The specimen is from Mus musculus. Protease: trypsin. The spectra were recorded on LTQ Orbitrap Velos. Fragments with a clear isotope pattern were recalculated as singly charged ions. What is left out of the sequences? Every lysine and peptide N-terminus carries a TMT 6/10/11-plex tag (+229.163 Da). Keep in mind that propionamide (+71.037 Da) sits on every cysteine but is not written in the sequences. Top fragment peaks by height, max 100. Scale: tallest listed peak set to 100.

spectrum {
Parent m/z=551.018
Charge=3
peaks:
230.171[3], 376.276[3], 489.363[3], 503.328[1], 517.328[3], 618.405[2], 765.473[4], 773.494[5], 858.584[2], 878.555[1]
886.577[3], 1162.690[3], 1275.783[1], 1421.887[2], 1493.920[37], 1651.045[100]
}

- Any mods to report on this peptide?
  No reportable modification.

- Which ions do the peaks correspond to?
  230.171: tag ion
376.276: y1
489.363: y2
517.328: b5^2+
618.405: y3
765.473: y4
773.494: b3
858.584: a4
878.555: y5
886.577: b4
1162.690: b6
1275.783: b7
1651.045: prec

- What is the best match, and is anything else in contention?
  KGEIFELK (very high)

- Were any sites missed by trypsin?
  Cleavage was missed after K1, for a total of 1.

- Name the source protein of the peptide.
  AP-1 complex subunit beta-1 (Ap1b1, O35643), residues 12 to 19 (other genes whose proteins hold it: 1).